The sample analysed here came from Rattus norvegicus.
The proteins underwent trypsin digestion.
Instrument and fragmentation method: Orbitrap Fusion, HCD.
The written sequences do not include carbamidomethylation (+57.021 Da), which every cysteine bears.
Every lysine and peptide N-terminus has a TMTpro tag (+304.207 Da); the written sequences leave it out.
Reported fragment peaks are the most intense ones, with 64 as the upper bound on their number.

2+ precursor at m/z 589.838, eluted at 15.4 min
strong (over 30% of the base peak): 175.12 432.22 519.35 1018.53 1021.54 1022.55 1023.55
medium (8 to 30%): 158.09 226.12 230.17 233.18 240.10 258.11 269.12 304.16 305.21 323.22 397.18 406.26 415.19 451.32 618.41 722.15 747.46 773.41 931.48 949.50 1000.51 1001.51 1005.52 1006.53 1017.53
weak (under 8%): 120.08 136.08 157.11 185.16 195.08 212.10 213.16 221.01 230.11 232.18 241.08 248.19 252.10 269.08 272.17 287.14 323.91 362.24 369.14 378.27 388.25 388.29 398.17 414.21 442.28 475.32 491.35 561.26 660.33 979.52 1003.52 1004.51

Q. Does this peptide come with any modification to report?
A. The answer is no.

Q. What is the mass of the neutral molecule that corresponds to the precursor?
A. M = (m/z − 1.00728) × 2 = 1177.661 Da.

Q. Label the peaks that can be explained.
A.
- 157.11: y1-H2O
- 158.09: y1-NH3
- 175.12: y1
- 287.14: y2-NH3
- 304.16: y2
- 305.21: cleaved tag
- 378.27: a1
- 406.26: b1
- 414.21: y3-H2O
- 415.19: y3-NH3
- 432.22: y3
- 491.35: a2
- 519.35: b2
- 561.26: y4
- 618.41: b3
- 660.33: y5
- 747.46: b4
- 773.41: y6

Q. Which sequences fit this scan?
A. TLVEQER (99%)

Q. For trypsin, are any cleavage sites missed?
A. No.